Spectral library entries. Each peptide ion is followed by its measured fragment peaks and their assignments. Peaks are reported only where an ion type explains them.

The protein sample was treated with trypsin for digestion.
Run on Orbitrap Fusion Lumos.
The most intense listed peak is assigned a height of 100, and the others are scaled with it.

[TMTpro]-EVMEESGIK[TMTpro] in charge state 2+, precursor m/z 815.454
305.214   16 = cleaved tag
406.261   15 = a1
434.257   86 = b1
451.320   100 = y1
505.329   13 = a2
533.326   51 = b2
564.403   18 = y2
621.425   45 = y3
664.366   34 = b3
708.456   54 = y4
793.408   53 = b4
806.450   17 = parent-H2O²⁺
837.495   28 = y5
922.449   58 = b5
966.544   25 = y6
991.469   8 = b6-H2O
1009.485   42 = b6
1048.491   14 = b7-H2O
1066.501   53 = b7
1097.582   42 = y7
1151.595   15 = a8
1179.587   47 = b8
1196.649   29 = y8
Assignment confidence: 0.99

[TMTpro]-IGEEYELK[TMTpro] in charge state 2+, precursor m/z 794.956
305.214   41 = cleaved tag
390.303   41 = a1
418.298   90 = b1
451.320   100 = y1
475.320   18 = b2
564.404   60 = y2
604.359   29 = b3
693.445   29 = y3
733.402   48 = b4
785.953   15 = parent-H2O²⁺
856.509   38 = y4
868.479   8 = a5
896.468   36 = b5
985.552   17 = y5
997.515   8 = a6
1025.510   91 = b6
1138.595   38 = b7
1171.612   61 = y7
Assignment confidence: 0.99

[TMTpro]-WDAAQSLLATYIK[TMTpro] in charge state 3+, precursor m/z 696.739
305.214   26 = cleaved tag
451.318   100 = y1
564.402   91 = y2
606.318   15 = b2
677.357   51 = b3
727.465   28 = y3
748.395   66 = b4
828.514   26 = y4
876.454   14 = b5
899.545   20 = y5
945.473   35 = b6-H2O
963.474   27 = b6
Assignment confidence: 0.99